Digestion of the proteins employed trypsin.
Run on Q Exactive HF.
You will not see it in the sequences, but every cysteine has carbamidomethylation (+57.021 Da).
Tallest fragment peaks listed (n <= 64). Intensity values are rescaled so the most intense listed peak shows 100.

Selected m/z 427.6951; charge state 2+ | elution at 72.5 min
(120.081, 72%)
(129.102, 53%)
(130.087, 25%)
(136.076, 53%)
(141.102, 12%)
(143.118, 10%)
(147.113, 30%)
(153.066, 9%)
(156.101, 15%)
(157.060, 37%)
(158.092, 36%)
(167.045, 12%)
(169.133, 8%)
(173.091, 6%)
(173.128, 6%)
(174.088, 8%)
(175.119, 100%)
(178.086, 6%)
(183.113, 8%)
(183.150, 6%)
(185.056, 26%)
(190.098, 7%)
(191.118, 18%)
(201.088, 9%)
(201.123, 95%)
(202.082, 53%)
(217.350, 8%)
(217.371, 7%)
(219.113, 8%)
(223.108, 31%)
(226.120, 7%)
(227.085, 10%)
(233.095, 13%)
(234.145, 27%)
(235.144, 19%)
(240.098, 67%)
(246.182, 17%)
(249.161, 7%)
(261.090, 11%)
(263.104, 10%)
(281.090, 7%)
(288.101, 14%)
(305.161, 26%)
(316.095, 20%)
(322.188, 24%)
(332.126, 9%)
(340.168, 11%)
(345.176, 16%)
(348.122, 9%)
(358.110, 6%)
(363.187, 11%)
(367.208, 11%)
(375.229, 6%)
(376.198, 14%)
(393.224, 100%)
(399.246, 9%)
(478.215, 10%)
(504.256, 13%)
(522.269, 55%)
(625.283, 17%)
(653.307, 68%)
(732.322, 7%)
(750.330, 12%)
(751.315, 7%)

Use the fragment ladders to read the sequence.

The precursor ion (m/z 427.6951, charge 2+) has a neutral mass of 853.376 Da.

y ions, from the C-terminus, starting at water plus a proton (19.018):
y1 175.119: +156.101 = R
y2 322.188: +147.069 = F
y3 393.224: +71.036 = A
y4 522.269: +129.045 = E
y5 653.307: +131.038 = M
Final y -> MH+: 201.08 = perhaps N + S (order unknown)

Putting the steps together: {201.08}MEAFR. This is not a full sequence.

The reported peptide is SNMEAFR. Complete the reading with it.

201.08 Da is SN, whose residues add up to 201.075.
Its calculated mass is 853.375 Da, and the precursor gives 853.376.

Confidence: confident, 98%
Fragment matches:
393.224,y3
175.119,y1
120.081,immonium F
653.307,y5
522.269,y4
202.082,b2
158.092,y1-NH3
185.056,b2-NH3
305.161,y2-NH3
322.188,y2
316.095,b3-NH3
191.118,AF-CO internal
376.198,y3-NH3
233.095,ME-CO internal
504.256,y4-H2O
750.330,y6-NH3
261.090,ME internal
201.088,EA internal
332.126,MEA internal
174.088,a2
219.113,AF internal
173.091,EA-CO internal